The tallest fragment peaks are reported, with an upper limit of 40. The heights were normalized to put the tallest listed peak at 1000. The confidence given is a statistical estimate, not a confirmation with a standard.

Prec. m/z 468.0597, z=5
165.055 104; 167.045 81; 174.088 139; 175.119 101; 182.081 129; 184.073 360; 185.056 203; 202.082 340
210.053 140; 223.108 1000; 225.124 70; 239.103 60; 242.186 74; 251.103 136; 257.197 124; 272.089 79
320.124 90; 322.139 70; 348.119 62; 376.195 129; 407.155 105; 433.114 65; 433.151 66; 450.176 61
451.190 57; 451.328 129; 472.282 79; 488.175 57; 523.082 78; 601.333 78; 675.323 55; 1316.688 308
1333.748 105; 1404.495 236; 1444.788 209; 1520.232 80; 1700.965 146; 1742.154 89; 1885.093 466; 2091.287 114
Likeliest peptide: SNSYAIKKKDELERVAKSNR 90%
Modifications: none | Chemical formula: C99H170N32O33 | Theoretical neutral mass: 2335.2608 Da | Error: +0.6 ppm | Bonds covered: 8 of 19 | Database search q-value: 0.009 | Source protein: Small ribosomal subunit protein uS7 (RPS5, P46782) | Measured neutral mass: 2335.262 Da
Ions assigned: 174.088 [a2], 175.119 [y1], 184.073 [b2-H2O], 185.056 [b2-NH3], 202.082 [b2], 223.108 [int(SY-CO)], 242.186 [int(IK)], 251.103 [int(SY)], 257.197 [int(KK)], 272.089 [b3-NH3], 322.139 [int(SYA)], 376.195 [y3], 601.333 [y10++], 1316.688 [y11], 1444.788 [y12], 1700.965 [y14], 1885.093 [y16]

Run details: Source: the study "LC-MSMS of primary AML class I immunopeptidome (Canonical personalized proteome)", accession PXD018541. Sample species: Homo sapiens. The sample: material: leukemic blasts; clinical group: acute myeloid leukemia; extract: MHC class I peptides. Prep note: protease digestion skipped. Recorded on Q Exactive HF.